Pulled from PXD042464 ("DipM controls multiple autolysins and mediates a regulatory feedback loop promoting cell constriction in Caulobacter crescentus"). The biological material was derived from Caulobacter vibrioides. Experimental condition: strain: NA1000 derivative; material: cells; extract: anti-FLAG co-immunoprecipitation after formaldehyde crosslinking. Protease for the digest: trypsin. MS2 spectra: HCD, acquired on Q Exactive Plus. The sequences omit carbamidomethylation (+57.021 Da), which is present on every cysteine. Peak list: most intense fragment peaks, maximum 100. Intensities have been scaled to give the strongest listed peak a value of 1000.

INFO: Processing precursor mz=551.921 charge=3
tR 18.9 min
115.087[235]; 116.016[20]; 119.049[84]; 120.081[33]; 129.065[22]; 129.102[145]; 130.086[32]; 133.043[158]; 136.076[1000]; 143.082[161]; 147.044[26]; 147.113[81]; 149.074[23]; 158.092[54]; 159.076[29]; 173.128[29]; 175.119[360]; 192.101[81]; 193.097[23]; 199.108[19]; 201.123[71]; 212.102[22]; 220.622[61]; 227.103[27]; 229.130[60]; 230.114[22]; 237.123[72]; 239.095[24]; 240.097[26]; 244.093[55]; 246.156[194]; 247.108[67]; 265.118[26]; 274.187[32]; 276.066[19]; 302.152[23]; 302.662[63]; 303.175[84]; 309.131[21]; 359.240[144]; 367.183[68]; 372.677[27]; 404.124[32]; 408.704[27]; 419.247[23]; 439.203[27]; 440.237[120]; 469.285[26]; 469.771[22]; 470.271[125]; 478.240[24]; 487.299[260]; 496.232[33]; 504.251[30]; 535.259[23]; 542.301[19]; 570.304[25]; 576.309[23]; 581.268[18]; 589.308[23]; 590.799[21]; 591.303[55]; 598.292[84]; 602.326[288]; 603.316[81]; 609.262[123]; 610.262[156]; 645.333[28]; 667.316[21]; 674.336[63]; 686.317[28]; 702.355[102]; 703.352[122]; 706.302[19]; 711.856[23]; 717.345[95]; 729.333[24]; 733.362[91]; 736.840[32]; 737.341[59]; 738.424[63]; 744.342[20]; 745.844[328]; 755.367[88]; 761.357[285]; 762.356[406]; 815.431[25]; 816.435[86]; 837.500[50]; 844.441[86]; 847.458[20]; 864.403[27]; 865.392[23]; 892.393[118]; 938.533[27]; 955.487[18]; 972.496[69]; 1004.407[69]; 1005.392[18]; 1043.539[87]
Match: YGTRGPEMCDQIAR
Assignment confidence: firm, 99%
Not ruled out: none close
Calculated monoisotopic mass: 1652.7399 Da
Share of listed intensity explained: 52%
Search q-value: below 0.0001
Protein match: Alkaline phosphatase (CCNA_02545, A0A0H3CCE1)
Position in protein: 308-321
Taxon: Caulobacter vibrioides
Identified fragments: imm. C(cam) 133.043, imm. Y 136.076, y1-NH3 158.092, GT internal 159.076, y1 175.119, a2 193.097, PE-CO internal 199.108, PE internal 227.103, y2-NH3 229.130, DQ internal 244.093, y2 246.156, CD internal 276.066, y3 359.240, y6-H2O^2 372.677, CDQ internal 404.124, y4-H2O 469.285, y4-NH3 470.271, b4 478.240, y4 487.299, b5 535.259, y5 602.326, a7 733.362, y13-H2O^2 736.840, y13^2 745.844, b7 761.357, y6 762.356, a8 864.403, b8 892.393
Probably co-isolated: DIHENPELGNQEVR, charge 3, m/z 550.60; its peaks: y2 274.187, b5 609.262, y5 645.333, y6 702.355, y7 815.431